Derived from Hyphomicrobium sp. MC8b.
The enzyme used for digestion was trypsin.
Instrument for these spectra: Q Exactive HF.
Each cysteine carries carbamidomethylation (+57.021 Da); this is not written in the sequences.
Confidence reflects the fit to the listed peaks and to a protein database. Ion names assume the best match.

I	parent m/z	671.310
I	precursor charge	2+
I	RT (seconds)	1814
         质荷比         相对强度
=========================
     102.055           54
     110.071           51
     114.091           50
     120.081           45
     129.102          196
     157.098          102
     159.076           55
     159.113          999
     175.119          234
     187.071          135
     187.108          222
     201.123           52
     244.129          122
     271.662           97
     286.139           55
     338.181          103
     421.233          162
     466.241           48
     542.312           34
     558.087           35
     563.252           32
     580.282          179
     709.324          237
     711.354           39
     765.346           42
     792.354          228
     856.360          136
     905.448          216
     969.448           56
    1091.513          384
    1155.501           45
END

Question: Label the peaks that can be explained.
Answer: y1+ at 175.119, y2+ at 338.181, y3+ at 466.241, y4+ at 580.282, y5+ at 709.324, y6+ at 856.360, y7+ at 969.448, y9+ at 1155.501, b2+ at 187.108, b3+ at 244.129, y4-NH3+ at 563.252, y7-CH4SO+ at 905.448, y9-CH4SO+ at 1091.513, a2+ at 159.113, int. VG-CO at 129.102, int. VG at 157.098, int. GE-CO at 159.076, int. GE at 187.071, int. VGE at 286.139, immonium E at 102.055

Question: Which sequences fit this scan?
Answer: SVGELM[Oxidation]ENQYR
Match confidence: confident

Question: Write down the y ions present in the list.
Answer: y1, y2, y3, y4, y5, y6, y7 and y9.

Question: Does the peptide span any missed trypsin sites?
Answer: No.